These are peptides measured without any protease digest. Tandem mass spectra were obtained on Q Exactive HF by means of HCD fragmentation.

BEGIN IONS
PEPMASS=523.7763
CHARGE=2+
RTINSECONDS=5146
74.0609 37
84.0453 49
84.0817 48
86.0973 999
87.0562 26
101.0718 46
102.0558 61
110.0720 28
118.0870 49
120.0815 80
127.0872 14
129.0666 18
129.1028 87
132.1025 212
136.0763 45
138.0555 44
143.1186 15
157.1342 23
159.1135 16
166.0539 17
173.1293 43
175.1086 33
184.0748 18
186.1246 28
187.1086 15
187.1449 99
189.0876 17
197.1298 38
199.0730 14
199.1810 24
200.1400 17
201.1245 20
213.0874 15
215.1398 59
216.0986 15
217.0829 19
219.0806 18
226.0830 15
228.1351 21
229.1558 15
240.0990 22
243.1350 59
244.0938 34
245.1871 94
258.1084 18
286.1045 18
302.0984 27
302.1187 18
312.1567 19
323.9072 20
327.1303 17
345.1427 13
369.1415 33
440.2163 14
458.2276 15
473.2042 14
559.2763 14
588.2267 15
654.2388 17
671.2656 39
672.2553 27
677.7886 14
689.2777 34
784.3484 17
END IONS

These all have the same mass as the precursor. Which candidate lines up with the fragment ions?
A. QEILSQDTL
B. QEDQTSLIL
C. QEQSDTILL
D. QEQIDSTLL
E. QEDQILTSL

C, that is, QEQSDTILL. b and y ions matched to peaks: 2 for A, 4 for B, 6 for C, 3 for D and 2 for E.

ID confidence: 99%
Interpreted peaks:
132.1025  y1
245.1871  y2
258.1084  b2
473.2042  b4
588.2267  b5
689.2777  b6
240.0990  b2-H2O
369.1415  b3-NH3
671.2656  b6-H2O
672.2553  b6-NH3
784.3484  b7-H2O
101.0718  a1
187.1449  int TI-CO
189.0876  int DT-CO
197.1298  int TI-H2O
199.0730  int DT-H2O
215.1398  int TI
216.0986  int QS
217.0829  int DT
327.1303  int EQS-H2O
345.1427  int EQS
74.0609  imm T
84.0453  imm E-H2O
86.0973  imm L/I
102.0558  imm E